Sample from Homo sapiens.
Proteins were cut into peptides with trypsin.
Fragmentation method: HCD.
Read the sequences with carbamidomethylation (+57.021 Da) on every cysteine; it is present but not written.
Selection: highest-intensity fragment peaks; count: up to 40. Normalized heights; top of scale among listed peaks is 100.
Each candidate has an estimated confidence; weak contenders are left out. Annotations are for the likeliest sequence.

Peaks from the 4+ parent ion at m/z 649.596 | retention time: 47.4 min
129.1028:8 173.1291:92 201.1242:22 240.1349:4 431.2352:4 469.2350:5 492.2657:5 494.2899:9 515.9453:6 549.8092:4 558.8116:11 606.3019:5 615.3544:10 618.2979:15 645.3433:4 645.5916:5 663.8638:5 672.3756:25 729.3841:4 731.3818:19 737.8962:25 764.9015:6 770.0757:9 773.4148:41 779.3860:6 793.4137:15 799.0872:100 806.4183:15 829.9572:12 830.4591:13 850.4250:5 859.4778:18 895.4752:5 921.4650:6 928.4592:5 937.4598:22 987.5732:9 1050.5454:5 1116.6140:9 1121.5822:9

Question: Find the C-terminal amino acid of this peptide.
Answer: The residue is arginine (R).

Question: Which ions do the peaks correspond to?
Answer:
y20^3 799.0872
a2 173.1291
y13^2 773.4148
y11^2 672.3756
y12^2 737.8962
b8 937.4598
b2 201.1242
y6 731.3818
y7 859.4778
b7 806.4183
y5 618.2979
y14^2 iso1 830.4591
y14^2 829.9572
y9^2 558.8116
y10^2 615.3544
y19^3 770.0757
y8^2 494.2899
b10 1121.5822
y8 987.5732
y9 1116.6140
y13-17^2 764.9015
y13^3 515.9453
y11-17^2 663.8638
y12^3 492.2657
b9 1050.5454
b8^2 469.2350
y15^2 895.4752
prec-17^4 iso1 645.5916
y9-18^2 549.8092
prec-17^4 645.3433
y12-17^2 729.3841

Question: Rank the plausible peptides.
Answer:
  SLSFRSQMLAMNIEKKLNQNSR [0.99]

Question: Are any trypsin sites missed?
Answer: The number of missed sites is 3: after R5, K15 and K16.